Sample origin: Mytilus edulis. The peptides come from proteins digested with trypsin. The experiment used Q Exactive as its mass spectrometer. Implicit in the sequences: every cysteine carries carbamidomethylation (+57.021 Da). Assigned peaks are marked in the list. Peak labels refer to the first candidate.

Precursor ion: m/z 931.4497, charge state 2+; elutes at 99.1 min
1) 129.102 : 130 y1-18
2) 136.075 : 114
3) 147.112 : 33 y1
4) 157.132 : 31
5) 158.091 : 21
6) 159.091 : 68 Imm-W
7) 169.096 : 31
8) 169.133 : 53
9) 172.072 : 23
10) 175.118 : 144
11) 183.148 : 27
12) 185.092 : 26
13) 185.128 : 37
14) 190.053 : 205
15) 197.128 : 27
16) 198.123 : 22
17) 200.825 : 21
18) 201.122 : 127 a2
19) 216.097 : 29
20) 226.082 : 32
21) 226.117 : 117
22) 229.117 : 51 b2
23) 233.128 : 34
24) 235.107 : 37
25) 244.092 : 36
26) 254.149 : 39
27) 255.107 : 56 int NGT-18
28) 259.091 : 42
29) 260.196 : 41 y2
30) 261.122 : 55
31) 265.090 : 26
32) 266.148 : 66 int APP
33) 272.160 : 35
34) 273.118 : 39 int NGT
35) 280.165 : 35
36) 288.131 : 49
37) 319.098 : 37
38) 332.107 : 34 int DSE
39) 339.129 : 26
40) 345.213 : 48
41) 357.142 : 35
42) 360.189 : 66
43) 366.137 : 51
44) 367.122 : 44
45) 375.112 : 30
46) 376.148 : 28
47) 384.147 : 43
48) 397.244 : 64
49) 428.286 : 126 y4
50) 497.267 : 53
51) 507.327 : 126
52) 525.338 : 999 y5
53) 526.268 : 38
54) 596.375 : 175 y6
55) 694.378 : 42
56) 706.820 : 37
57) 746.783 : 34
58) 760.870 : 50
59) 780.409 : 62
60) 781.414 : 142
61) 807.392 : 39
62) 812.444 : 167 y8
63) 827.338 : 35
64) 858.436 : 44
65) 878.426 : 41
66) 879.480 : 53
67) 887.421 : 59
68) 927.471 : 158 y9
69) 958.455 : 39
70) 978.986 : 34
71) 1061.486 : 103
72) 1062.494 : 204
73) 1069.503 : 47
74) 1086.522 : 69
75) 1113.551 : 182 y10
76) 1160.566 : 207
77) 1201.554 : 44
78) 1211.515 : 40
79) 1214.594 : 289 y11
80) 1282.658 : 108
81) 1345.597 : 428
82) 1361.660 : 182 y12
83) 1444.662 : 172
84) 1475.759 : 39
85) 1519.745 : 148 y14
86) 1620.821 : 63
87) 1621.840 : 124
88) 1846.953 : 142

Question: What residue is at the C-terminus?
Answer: Residue: lysine (K).

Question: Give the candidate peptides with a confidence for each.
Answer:
* VENGTFTWDSEAPPALK - very strong, 99%